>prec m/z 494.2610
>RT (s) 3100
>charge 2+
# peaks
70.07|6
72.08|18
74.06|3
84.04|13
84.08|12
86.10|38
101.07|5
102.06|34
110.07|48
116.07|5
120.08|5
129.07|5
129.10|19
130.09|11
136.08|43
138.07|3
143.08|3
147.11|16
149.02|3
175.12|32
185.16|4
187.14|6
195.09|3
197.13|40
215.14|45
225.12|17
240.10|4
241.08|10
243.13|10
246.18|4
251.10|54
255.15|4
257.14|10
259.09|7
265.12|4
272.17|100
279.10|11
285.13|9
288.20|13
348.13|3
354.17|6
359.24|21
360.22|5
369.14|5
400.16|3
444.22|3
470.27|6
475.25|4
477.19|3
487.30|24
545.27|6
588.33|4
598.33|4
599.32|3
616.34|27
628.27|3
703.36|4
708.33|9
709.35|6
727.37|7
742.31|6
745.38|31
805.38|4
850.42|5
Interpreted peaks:
- a2, 215.14
- imm. L/I, 86.10
- a1, 102.06
- y1, 175.12
- y6, 745.38
- y5, 616.34
- y4, 487.30
- y3, 359.24
- b2-H2O, 225.12
- imm. E-H2O, 84.04
- y2, 288.20
- b2, 243.13
- y6-H2O, 727.37
- b3-H2O, 354.17
- y4-NH3, 470.27
- imm. Q, 101.07
- y5-H2O, 598.33
- y5-NH3, 599.32
Best hit: ELEEQALR - 99%
Molecular formula: C41H70N12O16
Theoretical neutral mass: 986.5033 Da
Intensity explained: 38%
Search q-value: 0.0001
Observed mass: 986.507 Da

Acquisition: Sample origin: Arabidopsis thaliana. The study asks which proteins are near the Arabidopsis FRIENDLY (FMT) protein during translation, using TurboID proximity labelling. Seedlings expressing Turbo-FMT or the Turbo-YFP control were labelled with biotin, with or without prior cycloheximide to block translation. Biotinylated proteins were purified and identified by LC-MS/MS. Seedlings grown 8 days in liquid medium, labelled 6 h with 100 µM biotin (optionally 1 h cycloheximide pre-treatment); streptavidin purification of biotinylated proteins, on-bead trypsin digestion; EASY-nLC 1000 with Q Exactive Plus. The sample: material: seedlings; time: 8 days growth, 6 h biotin labelling; medium: liquid medium; extract: streptavidin-purified biotinylated proteins, on-bead trypsin digest. Digestion protease: trypsin. Spectrometer: Q Exactive Plus.